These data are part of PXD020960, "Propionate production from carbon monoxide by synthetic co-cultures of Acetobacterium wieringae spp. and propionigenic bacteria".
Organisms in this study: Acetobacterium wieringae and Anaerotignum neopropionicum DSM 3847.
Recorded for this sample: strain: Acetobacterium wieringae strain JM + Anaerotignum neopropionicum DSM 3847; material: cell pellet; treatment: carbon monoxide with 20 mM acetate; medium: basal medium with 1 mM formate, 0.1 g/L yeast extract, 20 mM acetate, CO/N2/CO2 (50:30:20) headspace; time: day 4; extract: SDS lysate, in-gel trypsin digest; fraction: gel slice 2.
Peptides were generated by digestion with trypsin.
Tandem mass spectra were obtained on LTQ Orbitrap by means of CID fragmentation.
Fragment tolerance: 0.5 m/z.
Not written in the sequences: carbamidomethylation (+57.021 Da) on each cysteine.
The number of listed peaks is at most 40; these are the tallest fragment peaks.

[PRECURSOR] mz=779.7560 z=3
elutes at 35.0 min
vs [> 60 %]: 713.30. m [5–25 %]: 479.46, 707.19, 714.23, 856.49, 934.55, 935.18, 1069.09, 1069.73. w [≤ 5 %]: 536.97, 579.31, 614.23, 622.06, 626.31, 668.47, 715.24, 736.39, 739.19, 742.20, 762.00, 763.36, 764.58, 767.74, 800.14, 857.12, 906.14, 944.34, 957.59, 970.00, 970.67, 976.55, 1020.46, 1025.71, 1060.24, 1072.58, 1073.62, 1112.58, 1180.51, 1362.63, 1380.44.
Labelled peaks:
  957.59 y9
  479.46 y9++
  1072.58 y10 +D
  622.06 y12++ +GI
  707.19 y14++ +GL
  764.58 y15++ +D
  800.14 y16++ +A
  856.49 y17++ +I
  906.14 y18++ +V
  934.55 y19++ +G
  970.00 y20++ +A
  1069.09 y22++ +PT
  713.30 y22+++
  1112.58 y23++ +S
  742.20 y23+++
  1060.24 y22-H2O++
  1073.62 y10 iso1
Matches: {"ISPTAGVIADGLGIDPGQISKDGR": "very high, 99%"}
Modifications: none
Elemental formula: C100H169N29O35
Mass error: +5.4 ppm
Matched intensity: 78%
Cleavages seen: 12 of 23
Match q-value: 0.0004
Precursor neutral mass: 2336.246 Da